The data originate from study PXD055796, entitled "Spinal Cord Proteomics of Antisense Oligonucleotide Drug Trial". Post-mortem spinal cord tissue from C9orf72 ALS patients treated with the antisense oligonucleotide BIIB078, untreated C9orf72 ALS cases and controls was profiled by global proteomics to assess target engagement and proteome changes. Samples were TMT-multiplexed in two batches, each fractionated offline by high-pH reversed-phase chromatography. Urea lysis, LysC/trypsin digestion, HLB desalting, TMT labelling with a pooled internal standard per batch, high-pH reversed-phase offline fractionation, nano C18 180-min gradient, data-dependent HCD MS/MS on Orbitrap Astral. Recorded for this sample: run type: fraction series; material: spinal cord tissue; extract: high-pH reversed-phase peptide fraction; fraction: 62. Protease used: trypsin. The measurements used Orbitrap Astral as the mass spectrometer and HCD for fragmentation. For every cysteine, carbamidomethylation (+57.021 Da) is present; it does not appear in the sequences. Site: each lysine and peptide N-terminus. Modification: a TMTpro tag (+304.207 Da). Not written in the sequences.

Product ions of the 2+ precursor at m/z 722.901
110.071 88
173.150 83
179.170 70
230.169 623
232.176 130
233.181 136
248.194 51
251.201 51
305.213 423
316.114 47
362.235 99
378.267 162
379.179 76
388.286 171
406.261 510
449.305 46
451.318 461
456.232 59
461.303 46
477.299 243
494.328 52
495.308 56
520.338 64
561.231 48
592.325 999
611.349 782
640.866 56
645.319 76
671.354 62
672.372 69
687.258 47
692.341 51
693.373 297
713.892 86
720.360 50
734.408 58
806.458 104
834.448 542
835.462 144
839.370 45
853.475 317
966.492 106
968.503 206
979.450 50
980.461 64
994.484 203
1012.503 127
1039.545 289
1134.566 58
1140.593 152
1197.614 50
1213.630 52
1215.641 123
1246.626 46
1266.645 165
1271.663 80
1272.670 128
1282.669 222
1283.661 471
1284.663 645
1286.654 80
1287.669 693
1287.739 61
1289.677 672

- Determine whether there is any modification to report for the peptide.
  No, none to report.

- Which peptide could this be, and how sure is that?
  TADEICK
Chance of being right: 98%

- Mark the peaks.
  y1 +K at 451.32; y2 +C at 611.35; y4 +EI at 853.48; y5 +D at 968.50; y6 +A at 1039.55; b1 +T at 406.26; b2 +A at 477.30; b3 +D at 592.33; b5 +EI at 834.45; b6 +C at 994.48; y4-H2O at 835.46; a1 at 378.27; a2 at 449.31; a5 at 806.46; a6 at 966.49; precursor-H2O++ at 713.89; internal-ADE at 316.11; cleaved tag at 305.21

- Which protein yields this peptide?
  Formin-like protein 2 (FMNL2, Q96PY5), residues 712 to 718.